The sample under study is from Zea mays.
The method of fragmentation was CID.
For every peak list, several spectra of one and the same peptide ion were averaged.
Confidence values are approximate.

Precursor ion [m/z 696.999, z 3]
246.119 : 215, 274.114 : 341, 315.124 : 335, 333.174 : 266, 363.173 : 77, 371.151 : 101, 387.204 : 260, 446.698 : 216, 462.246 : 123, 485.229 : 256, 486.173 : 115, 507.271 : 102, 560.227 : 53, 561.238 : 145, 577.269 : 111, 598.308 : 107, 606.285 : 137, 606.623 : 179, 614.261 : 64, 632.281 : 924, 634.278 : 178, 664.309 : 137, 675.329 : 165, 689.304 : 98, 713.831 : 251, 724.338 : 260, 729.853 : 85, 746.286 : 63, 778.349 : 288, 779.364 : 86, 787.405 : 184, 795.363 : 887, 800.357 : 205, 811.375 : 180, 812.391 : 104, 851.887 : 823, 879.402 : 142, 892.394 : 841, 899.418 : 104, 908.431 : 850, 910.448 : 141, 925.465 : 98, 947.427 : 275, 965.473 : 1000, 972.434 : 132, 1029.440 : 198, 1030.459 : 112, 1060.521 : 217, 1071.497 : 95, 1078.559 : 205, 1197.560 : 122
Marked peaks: 333.174 (y3 +ADK), 632.281 (y6 +PSD), 795.363 (y7 +Y), 892.394 (y8 +P), 446.698 (y8(2+)), 1029.440 (y9 +H), 713.831 (y12(2+) +HFL), 778.349 (y13(2+) +E), 851.887 (y14(2+) +F), 908.431 (y15(2+) +L), 274.114 (b2 +SW), 387.204 (b3 +L), 800.357 (b6 +FEH), 947.427 (b7 +F), 1060.521 (b8 +L), 1197.560 (b9 +H), 614.261 (y6-H2O), 899.418 (y15-H2O(2+)), 812.391 (b13-H2O(2+)), 246.119 (a2), 371.151 (PSDA internal), 486.173 (PSDAD internal), 560.227 (PYPSD internal), 561.238 (FEHF internal), 1030.459 (y9+i)
ID: SWLFEHFLHPYPSDADK
Posterior probability: 99%
Competing matches: nothing close
Modified residues: none | Calculated mass: 2087.9741 Da | Explained intensity: 63% | Order taken from the database: S1-W2, P12-D14, A15-K17